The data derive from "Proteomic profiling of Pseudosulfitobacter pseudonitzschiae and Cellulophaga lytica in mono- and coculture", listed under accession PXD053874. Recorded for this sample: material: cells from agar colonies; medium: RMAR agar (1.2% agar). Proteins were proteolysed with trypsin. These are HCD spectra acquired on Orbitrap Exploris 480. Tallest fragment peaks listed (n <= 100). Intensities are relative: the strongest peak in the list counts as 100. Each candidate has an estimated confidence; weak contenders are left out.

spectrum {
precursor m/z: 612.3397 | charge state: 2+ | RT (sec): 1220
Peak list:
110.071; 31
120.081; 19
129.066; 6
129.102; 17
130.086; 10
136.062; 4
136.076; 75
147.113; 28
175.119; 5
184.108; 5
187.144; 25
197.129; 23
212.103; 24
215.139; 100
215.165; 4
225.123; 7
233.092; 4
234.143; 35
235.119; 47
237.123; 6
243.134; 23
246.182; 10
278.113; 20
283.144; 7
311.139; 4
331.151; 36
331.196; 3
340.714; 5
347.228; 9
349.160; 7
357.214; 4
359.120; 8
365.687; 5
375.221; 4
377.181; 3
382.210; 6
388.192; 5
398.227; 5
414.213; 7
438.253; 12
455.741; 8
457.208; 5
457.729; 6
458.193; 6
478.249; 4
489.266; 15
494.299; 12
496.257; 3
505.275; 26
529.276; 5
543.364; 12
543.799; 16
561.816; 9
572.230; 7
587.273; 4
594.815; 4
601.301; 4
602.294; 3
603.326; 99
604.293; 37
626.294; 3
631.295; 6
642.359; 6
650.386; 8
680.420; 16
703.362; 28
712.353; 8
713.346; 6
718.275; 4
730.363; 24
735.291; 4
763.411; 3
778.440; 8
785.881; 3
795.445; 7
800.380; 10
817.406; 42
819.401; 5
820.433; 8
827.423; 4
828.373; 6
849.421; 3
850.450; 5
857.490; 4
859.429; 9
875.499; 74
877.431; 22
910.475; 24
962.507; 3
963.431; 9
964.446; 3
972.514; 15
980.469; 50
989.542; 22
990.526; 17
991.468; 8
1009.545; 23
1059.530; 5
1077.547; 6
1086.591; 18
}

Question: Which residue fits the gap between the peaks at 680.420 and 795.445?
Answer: The gap amounts to 115.025; the matching residue is aspartate (D) at residue mass 115.027.

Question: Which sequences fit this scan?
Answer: TLVDDHGVIVR (prob. 99%)

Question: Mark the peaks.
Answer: 110.071 -> Imm-H | 175.119 -> y1 | 187.144 -> a2 | 197.129 -> b2-H2O | 215.139 -> b2 | 340.714 -> y6 2+ | 398.227 -> y7 2+ | 455.741 -> y8 2+ | 505.275 -> y9 2+ | 543.364 -> y5 | 561.816 -> y10 2+ | 680.420 -> y6 | 795.445 -> y7 | 819.401 -> b8-H2O | 910.475 -> y8 | 1009.545 -> y9
Likely co-fragmented peptide: EIYNVDNEVK [z=2] - 147.113 -> y1 | 243.134 -> b2 | 246.182 -> y2 | 375.221 -> y3 | 489.266 -> y4 | 604.293 -> y5 | 703.362 -> y6 | 817.406 -> y7 | 980.469 -> y8